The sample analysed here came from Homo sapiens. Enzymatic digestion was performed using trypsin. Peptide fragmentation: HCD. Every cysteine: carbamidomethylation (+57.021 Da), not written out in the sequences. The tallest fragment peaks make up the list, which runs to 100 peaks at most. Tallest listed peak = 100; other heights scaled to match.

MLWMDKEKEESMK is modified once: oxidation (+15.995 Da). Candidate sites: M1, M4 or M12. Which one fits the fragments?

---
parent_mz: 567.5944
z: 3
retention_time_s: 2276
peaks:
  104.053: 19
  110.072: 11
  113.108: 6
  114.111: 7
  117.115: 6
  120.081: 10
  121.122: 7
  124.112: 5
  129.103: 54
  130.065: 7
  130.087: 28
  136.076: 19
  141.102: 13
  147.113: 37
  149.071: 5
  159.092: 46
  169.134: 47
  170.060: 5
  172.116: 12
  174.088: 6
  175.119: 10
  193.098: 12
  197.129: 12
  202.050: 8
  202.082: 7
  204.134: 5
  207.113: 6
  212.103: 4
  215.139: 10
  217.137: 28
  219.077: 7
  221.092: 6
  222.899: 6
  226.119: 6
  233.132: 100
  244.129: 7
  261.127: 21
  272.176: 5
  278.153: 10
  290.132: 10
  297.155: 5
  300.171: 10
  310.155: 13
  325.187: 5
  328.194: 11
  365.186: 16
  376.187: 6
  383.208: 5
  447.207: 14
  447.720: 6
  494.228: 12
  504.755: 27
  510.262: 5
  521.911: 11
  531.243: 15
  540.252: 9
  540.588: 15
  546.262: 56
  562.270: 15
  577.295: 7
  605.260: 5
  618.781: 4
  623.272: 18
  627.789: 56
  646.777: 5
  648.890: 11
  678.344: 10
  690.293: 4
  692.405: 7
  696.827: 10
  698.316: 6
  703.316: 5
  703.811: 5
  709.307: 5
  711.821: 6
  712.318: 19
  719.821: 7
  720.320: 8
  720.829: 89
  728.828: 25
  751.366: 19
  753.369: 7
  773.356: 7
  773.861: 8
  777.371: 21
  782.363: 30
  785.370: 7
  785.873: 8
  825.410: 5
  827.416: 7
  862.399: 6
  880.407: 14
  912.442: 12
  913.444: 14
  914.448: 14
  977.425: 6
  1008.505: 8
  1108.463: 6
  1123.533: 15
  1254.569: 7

It sits on M1: M[Oxidation]LWMDKEKEESMK. Supporting ion data: y10(2+) at 627.789, y11(2+) at 720.829 and y12(2+) at 777.371. Fit: M1, not M4. A fit to y8(2+) at 504.755, y10(2+) at 627.789 and y11(2+) at 720.829 is obtained with M1 and not with M12.

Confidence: 0.99
Annotated peaks: 233.132 a2, 720.829 y11(2+), 546.262 prec-CH4SO(3+), 627.789 y10(2+), 129.103 y1-H2O, 159.092 immonium W, 147.113 y1, 130.087 y1-NH3, 504.755 y8(2+), 777.371 y12(2+), 261.127 b2, 104.053 immonium M, 751.366 y6, 712.318 b11(2+), 623.272 y5, 365.186 y3, 531.243 b8-NH3(2+), 1123.533 y9, 562.270 y9(2+), 880.407 y7, 447.207 b3, 197.129 b2-CH4SO, 494.228 y4, 278.153 y2, 300.171 int. LW, 1008.505 y8, 1254.569 y10, 244.129 int. DK, 711.821 y11-H2O(2+), 862.399 y7-H2O, 376.187 y6(2+), 383.208 b3-CH4SO, 703.316 b11-H2O(2+), 605.260 y5-H2O, 272.176 int. LW-CO, 618.781 y10-H2O(2+)